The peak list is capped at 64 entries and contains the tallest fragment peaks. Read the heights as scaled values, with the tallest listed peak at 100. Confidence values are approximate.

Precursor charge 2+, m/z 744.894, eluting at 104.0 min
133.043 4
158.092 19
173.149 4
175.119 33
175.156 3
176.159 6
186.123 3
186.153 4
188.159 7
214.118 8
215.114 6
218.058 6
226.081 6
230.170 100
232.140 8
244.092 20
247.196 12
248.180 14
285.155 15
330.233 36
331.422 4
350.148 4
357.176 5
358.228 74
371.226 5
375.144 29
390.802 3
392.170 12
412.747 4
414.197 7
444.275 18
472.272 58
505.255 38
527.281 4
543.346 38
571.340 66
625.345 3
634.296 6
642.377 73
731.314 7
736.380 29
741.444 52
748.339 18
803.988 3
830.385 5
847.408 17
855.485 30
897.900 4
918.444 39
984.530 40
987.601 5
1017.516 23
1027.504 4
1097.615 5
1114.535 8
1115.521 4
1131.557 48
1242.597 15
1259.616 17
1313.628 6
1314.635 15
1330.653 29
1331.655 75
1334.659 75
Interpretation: [TMT6plex]-QNVAVNELC[Carbamidomethyl]GR - 99%
Modified residues: a TMT 6/10/11-plex tag on the N-terminus and carbamidomethylation on C9
Elemental formula: C58[13C]4H106N19[15N]O20S
Monoisotopic mass: 1487.7718 Da
Matched intensity: 76%
Neutral mass: 1487.773 Da
Residues the ladder does not order: none
Peak annotations:
133.043 4 imm C(cam)
158.092 19 y1-17
173.149 4 ?
175.119 33 y1
175.156 3 ?
176.159 6 ?
186.123 3 int NV-28
186.153 4 ?
188.159 7 ?
214.118 8 int NV
215.114 6 y2-17
218.058 6 int C[Carbamidomethyl]G
226.081 6 int NE-18
230.170 100 intact tag
232.140 8 y2
244.092 20 int NE
247.196 12 ?
248.180 14 ?
285.155 15 int NVA
330.233 36 a1
331.422 4 ?
350.148 4 ?
357.176 5 int NEL
358.228 74 b1
371.226 5 ?
375.144 29 y3-17
390.802 3 ?
392.170 12 y3
412.747 4 ?
414.197 7 int AVNE
444.275 18 a2
472.272 58 b2
505.255 38 y4
527.281 4 ?
543.346 38 a3
571.340 66 b3
625.345 3 b4-17
634.296 6 y5
642.377 73 b4
731.314 7 y6-17
736.380 29 p-17^2+
741.444 52 b5
748.339 18 y6
803.988 3 ?
830.385 5 y7-17
847.408 17 y7
855.485 30 b6
897.900 4 ?
918.444 39 y8
984.530 40 b7
987.601 5 ?
1017.516 23 y9
1027.504 4 ?
1097.615 5 b8
1114.535 8 y10-17
1115.521 4 ?
1131.557 48 y10
1242.597 15 ?
1259.616 17 ?
1313.628 6 ?
1314.635 15 ?
1330.653 29 ?
1331.655 75 ?
1334.659 75 ?

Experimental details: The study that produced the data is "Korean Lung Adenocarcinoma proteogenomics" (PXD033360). The sample was obtained from Homo sapiens. Conditions of this sample: material: lung tissue; clinical group: never-smoker lung adenocarcinoma without EGFR or ALK alteration; extract: tryptic peptides, high-pH reversed-phase fraction, global proteome; fraction: 3. Digestion of the proteins employed trypsin. Peptides were fragmented with HCD and the spectra were recorded on Q Exactive.